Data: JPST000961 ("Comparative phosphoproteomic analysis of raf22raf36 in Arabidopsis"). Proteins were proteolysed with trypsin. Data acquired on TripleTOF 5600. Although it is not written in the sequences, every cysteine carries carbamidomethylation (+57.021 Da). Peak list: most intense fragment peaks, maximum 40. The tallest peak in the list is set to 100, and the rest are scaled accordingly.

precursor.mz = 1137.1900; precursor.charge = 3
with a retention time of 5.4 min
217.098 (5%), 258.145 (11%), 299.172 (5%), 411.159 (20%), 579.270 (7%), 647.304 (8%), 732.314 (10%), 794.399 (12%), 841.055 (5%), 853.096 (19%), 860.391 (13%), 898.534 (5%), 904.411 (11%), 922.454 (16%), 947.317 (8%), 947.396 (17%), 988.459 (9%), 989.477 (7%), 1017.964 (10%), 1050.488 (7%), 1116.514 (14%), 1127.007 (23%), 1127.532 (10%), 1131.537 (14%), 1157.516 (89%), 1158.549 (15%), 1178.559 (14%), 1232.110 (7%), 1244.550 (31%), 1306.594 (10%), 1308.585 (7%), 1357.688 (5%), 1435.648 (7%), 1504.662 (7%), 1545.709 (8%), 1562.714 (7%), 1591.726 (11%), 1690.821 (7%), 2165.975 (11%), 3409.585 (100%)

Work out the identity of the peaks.
411.16 -> y3; 947.40 -> y8; 1157.52 -> y10; 579.27 -> y10^2; 1244.55 -> y11; 1504.66 -> y13; 1591.73 -> y14; 860.39 -> y15^2; 988.46 -> y17^2; 1116.51 -> y19^2; 1308.59 -> y22^2; 258.15 -> b3; 647.30 -> b6; 922.45 -> b8; 1050.49 -> b9; 1178.56 -> b10; 1306.59 -> b11; 1562.71 -> b13; 1690.82 -> b14; 2165.98 -> b18; 1131.54 -> y20-H3PO4^2; 1545.71 -> b13-NH3

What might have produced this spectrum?
SAVFNQFQQQQQQQQSM(ox)LSPINTSFSS(ph)PK, fairly high

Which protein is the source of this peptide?
Zinc finger CCCH domain-containing protein 30 (At2g41900, P93755), residues 515 to 543.